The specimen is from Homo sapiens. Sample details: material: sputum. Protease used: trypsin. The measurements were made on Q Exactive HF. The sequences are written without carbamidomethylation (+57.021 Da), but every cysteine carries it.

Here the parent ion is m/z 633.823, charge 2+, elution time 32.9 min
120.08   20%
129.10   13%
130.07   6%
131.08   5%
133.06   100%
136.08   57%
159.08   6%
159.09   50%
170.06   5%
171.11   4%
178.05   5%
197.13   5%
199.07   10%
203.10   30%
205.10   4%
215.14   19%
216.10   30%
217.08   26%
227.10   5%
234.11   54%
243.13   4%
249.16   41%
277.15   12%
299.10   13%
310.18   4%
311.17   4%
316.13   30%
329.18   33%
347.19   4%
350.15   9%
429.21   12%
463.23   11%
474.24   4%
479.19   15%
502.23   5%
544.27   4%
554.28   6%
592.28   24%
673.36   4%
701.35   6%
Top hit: LYWELSQLTN
Probability: 0.99
PTMs: none; Share of listed intensity explained: 78%; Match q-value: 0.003
Peak annotations: y1 133.06, immonium Y 136.08, immonium W 159.09, internal LT-18 197.13, internal LT 215.14, y2-18 216.10, y2-17 217.08, y2 234.11, internal EL 243.13, a2 249.16, b2 277.15, internal WE 316.13, y3-18 329.18, y3 347.19, internal YW 350.15, internal WEL 429.21, b3 463.23, internal YWE 479.19, y5-18 544.27, b4 592.28